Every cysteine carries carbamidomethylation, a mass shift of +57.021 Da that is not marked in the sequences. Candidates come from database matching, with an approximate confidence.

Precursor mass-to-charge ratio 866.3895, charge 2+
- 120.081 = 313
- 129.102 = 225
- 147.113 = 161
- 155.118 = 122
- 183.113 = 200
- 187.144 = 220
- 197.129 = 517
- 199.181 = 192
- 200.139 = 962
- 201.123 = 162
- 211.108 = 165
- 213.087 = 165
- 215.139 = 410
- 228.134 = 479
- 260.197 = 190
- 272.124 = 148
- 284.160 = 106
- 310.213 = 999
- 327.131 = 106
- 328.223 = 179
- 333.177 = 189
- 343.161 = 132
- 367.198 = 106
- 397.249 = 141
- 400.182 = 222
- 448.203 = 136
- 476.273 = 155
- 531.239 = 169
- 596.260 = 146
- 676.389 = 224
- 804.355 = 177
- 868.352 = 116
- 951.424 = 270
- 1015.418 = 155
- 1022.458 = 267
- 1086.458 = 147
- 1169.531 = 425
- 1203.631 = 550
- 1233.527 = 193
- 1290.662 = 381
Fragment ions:
- a2, 200.139
- b2, 228.134
- y10-CH4SO, 1169.531
- immonium F, 120.081
- y8-CH4SO, 951.424
- y9-CH4SO, 1022.458
- y1-H2O, 129.102
- b4, 400.182
- y10, 1233.527
- y3, 333.177
- y7-CH4SO, 804.355
- y5-CH4SO, 531.239
- b2-NH3, 211.108
- y1, 147.113
- y8, 1015.418
- int DGV, 272.124
- y9, 1086.458
- y4, 448.203
- b3, 343.161
- y7, 868.352
Candidate sequences:
* NLDGVFAFCLM[+15.9949]DGEK - 99%
Precursor error: +0.0 ppm | Cleavages seen: 10 of 14 | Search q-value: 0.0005 | Neutral mass: 1730.764 Da | Order taken from the database: N1-L2, C9-M11, G13-E14

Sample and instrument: The study covers Spodoptera frugiperda and Trichoplusia ni. Conditions of this sample: strain: Sf21; material: cells; extract: tryptic peptides, high pH reversed-phase prefractionated; method: MaxQuant Andromeda peak list, HCD FTMS. Peptides were produced with trypsin as the protease. Fragment m/z values are singly charged equivalents where a charge could be assigned, and as recorded otherwise.